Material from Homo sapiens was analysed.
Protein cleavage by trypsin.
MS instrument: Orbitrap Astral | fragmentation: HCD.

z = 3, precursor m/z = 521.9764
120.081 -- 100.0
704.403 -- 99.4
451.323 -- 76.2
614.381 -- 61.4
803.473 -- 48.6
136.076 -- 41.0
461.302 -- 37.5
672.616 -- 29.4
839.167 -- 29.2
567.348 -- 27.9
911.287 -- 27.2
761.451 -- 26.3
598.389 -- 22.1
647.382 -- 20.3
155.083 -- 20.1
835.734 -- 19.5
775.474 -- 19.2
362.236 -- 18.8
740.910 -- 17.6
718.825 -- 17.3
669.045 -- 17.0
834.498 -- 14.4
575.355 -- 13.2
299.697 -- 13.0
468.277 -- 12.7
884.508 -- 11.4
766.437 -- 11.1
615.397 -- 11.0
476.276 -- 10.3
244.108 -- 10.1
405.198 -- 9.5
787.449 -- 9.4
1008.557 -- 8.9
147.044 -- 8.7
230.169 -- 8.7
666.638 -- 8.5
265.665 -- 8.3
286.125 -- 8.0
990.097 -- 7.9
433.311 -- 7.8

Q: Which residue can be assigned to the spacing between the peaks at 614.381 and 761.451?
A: The spacing comes out at 147.070. That corresponds to phenylalanine (F), residue mass 147.068.

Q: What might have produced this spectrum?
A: [+304.2071]-GVWGVFYK[+304.2071] (prob. 0.99)

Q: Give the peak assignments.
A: 451.323 = y1, 614.381 = y2, 761.451 = y3, 362.236 = b1, 461.302 = b2, 647.382 = b3, 704.403 = b4, 803.473 = b5, 433.311 = a2, 775.474 = a5, 244.108 = internal WG, 120.081 = immonium F, 136.076 = immonium Y

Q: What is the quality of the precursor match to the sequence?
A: Theory gives m/z 521.9775; the error is then -2.1 ppm.